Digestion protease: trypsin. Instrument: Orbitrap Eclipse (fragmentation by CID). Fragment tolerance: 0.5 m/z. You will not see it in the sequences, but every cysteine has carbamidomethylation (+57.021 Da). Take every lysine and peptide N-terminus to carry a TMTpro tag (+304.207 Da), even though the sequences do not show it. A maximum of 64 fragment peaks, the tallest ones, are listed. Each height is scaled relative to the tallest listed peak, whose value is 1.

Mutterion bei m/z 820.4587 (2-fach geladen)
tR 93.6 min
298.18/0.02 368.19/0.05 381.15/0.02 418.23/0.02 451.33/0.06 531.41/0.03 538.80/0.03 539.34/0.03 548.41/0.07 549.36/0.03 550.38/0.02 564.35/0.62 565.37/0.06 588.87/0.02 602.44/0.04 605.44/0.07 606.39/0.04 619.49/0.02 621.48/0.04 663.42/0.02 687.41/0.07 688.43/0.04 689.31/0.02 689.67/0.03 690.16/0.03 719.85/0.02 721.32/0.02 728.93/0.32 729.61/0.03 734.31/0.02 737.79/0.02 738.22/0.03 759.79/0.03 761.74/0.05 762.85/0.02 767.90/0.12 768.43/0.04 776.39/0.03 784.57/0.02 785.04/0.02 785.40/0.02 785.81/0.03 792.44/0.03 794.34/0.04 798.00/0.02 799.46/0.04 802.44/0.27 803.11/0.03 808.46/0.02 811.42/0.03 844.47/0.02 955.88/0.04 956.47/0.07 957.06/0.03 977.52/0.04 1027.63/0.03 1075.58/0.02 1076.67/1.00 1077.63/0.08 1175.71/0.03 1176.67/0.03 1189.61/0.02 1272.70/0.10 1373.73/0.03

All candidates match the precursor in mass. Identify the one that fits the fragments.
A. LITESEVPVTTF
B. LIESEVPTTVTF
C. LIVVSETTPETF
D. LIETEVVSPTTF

Answer: A (LITESEVPVTTF). How many b and y ions match? 11 for A, 3 for B, 4 for C and 7 for D.

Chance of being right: 99%
Ions assigned: 368.19 (y3), 564.35 (y5), 663.42 (y6), 792.44 (y7), 418.23 (b1), 531.41 (b2), 977.52 (b6), 1076.67 (b7), 1272.70 (b9), 1373.73 (b10), 565.37 (y5 13C), 1077.63 (b7 13C)